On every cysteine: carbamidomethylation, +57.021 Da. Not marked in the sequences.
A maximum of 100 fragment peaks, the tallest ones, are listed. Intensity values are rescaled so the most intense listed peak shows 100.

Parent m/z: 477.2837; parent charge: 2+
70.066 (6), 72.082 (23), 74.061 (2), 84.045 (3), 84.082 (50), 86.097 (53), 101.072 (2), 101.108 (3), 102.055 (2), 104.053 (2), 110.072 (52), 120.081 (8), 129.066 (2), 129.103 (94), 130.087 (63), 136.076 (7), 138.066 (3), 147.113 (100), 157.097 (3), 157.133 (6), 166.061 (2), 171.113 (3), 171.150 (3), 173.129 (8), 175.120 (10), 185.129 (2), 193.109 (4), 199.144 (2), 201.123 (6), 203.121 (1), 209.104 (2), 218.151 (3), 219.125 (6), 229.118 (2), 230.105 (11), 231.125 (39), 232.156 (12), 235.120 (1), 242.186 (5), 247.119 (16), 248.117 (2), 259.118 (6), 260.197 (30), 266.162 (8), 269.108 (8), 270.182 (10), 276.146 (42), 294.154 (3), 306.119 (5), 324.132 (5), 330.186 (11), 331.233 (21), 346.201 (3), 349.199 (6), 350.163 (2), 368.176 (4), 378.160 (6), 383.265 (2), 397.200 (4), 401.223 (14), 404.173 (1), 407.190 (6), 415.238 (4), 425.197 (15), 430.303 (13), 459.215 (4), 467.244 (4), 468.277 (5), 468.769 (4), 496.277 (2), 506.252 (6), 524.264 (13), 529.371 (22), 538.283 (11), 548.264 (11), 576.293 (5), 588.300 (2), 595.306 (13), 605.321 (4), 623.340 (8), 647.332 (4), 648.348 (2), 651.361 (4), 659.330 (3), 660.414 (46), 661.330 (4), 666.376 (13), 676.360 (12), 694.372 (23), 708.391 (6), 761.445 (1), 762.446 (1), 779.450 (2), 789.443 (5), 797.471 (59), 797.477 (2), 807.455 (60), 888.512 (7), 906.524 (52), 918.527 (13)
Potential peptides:
1. (fo)-KHMVVALK | 85%
PTMs: formylation on the N-terminus
Chemical formula: C43H76N12O10S
Calculated monoisotopic mass: 952.5528 Da
Precursor mass error: +0.0 ppm
Explained intensity: 73%
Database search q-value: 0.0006
Species: Sordaria macrospora
Residues the ladder does not order: none
Peaks accounted for: 72.08: immonium V, 84.08: immonium K-NH3, 86.10: immonium L/I, 101.11: immonium K, 104.05: immonium M, 110.07: immonium H, 129.10: a1, 130.09: y1-NH3, 147.11: y1, 157.10: b1, 157.13: internal AL-CO, 171.11: internal VA, 171.15: internal VV-CO, 185.13: internal AL, 199.14: internal VV, 242.19: y2-H2O, 260.20: y2, 266.16: a2, 269.11: internal HM, 270.18: internal VVA, 276.15: b2-H2O, 294.15: b2, 330.19: internal MVV, 331.23: y3, 368.18: internal HMV, 383.27: internal VVAL, 397.20: a3, 401.22: internal MVVA, 407.19: b3-H2O, 425.20: b3, 430.30: y4, 467.24: internal HMVV, 468.28: precursor-H2O(2+), 468.77: precursor-NH3(2+), 506.25: b4-H2O, 524.26: b4, 529.37: y5, 605.32: b5-H2O, 623.34: b5, 660.41: y6, 666.38: a6, 676.36: b6-H2O, 694.37: b6, 789.44: b7-H2O, 797.47: y7, 807.46: b7

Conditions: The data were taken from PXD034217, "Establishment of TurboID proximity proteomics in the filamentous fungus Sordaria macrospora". Organism: Sordaria macrospora. The sample: material: mycelium; medium: Sordaria Westergaard's medium with 50 nM biotin and 40 mg/L arginine; time: 4 days growth; treatment: biotin boost 10 µM, 30 min; extract: biotin affinity purification (Strep-Tactin). The protease used was trypsin. The spectra were recorded on Q Exactive HF. Fragment m/z values are singly charged equivalents where a charge could be assigned, and as recorded otherwise.